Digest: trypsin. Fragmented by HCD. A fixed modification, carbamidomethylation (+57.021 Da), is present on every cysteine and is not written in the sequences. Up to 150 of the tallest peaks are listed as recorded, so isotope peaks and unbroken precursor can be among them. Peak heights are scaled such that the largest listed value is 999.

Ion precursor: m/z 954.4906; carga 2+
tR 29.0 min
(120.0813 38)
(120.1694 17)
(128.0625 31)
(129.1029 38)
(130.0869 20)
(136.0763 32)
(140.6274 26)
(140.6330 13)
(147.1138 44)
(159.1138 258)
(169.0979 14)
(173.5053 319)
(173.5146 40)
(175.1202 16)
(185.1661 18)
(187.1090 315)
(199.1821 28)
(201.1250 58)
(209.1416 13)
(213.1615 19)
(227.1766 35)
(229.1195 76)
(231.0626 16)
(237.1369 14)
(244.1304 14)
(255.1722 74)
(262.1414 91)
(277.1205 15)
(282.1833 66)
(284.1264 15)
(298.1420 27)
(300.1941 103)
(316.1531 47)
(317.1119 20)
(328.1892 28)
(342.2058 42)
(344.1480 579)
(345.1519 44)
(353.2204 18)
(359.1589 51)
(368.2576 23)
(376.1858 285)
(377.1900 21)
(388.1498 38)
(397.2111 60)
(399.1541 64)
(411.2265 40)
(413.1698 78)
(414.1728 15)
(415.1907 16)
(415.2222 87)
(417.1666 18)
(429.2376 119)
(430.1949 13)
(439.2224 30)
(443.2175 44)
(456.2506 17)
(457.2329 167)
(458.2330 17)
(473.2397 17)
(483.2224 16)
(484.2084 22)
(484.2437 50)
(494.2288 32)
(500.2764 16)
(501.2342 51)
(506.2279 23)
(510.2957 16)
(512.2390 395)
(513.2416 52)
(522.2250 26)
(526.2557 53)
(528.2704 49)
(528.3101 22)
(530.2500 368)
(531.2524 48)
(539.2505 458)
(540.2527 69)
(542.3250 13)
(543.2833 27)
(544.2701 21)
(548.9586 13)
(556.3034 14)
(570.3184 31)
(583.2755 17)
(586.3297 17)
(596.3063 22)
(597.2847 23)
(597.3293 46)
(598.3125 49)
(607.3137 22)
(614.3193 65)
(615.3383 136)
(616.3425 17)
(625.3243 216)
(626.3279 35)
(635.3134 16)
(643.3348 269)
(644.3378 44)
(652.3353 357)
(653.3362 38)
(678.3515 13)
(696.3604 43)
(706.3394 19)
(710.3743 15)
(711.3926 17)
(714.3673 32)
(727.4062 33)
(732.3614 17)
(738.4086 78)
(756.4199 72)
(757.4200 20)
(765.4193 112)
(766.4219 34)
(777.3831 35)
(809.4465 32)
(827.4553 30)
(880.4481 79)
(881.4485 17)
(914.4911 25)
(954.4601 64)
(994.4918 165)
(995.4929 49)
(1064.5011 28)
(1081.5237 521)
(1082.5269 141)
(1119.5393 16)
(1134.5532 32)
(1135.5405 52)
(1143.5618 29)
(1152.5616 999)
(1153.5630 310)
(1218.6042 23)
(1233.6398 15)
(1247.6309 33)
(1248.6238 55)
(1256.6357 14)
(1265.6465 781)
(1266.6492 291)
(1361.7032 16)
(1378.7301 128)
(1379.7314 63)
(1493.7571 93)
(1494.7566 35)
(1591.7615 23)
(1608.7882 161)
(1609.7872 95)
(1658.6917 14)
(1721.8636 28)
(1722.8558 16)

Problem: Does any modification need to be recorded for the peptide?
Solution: Negative.

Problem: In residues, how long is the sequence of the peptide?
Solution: 17 residues long.

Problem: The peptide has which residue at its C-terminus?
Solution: Lysine (K).

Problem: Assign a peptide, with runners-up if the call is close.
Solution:
1. SVIDDIIASNDILYNDK	99%

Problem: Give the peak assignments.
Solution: y1-H2O (129.1029) | y1-NH3 (130.0869) | imm Y (136.0763) | y1 (147.1138) | a2 (159.1138) | b2-H2O (169.0979) | int(VI-CO) (185.1661) | b2 (187.1090) | int(II-CO) (199.1821) | int(ID-CO) (201.1250) | int(VI) (213.1615) | int(II) (227.1766) | int(ID) (229.1195) | int(DD) (231.0626) | y2-H2O (244.1304) | y2 (262.1414) | b3-H2O (282.1833) | b3 (300.1941) | int(SND) (317.1119) | int(VID) (328.1892) | int(DII) (342.2058) | int(IDD) (344.1480) | int(IDD) 13C (345.1519) | y3-NH3 (359.1589) | y3 (376.1858) | y3 13C (377.1900) | int(ASND) (388.1498) | b4-H2O (397.2111) | b4 (415.2222) | int(SNDI) (430.1949) | int(VIDD) (443.2175) | int(NDIL) (456.2506) | int(IDDI) (457.2329) | int(IDDI) 13C (458.2330) | int(LYND) (506.2279) | b5-H2O (512.2390) | b5-H2O 13C (513.2416) | y4-NH3 (522.2250) | b5 (530.2500) | b5 13C (531.2524) | y4 (539.2505) | y4 13C (540.2527) | a6 (615.3383) | a6 13C (616.3425) | b6-H2O (625.3243) | b6-H2O 13C (626.3279) | y5-NH3 (635.3134) | b6 (643.3348) | b6 13C (644.3378) | y5 (652.3353) | y5 13C (653.3362) | b7-H2O (738.4086) | b7 (756.4199) | b7 13C (757.4200) | y6 (765.4193) | y6 13C (766.4219) | b8-H2O (809.4465) | b8 (827.4553) | y7 (880.4481) | y7 13C (881.4485) | b9 (914.4911) | y8 (994.4918) | y8 13C (995.4929) | y9-NH3 (1064.5011) | y9 (1081.5237) | y9 13C (1082.5269) | y10-H2O (1134.5532) | y10-NH3 (1135.5405) | b11 (1143.5618) | y10 (1152.5616) | y10 13C (1153.5630) | y11-H2O (1247.6309) | y11-NH3 (1248.6238) | b12 (1256.6357) | y11 (1265.6465) | y11 13C (1266.6492) | y12-NH3 (1361.7032) | y12 (1378.7301) | y12 13C (1379.7314) | y13 (1493.7571) | y13 13C (1494.7566) | y14-NH3 (1591.7615) | y14 (1608.7882) | y14 13C (1609.7872) | y15 (1721.8636) | y15 13C (1722.8558)

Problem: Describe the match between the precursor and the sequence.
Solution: theoretical_mz=954.4835; error=+7.5 ppm.

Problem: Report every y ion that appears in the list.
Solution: y1, y2, y3, y4, y5, y6, y7, y8, y9, y10, y11, y12, y13, y14 and y15.

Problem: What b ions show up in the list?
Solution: b2, b3, b4, b5, b6, b7, b8, b9, b11 and b12.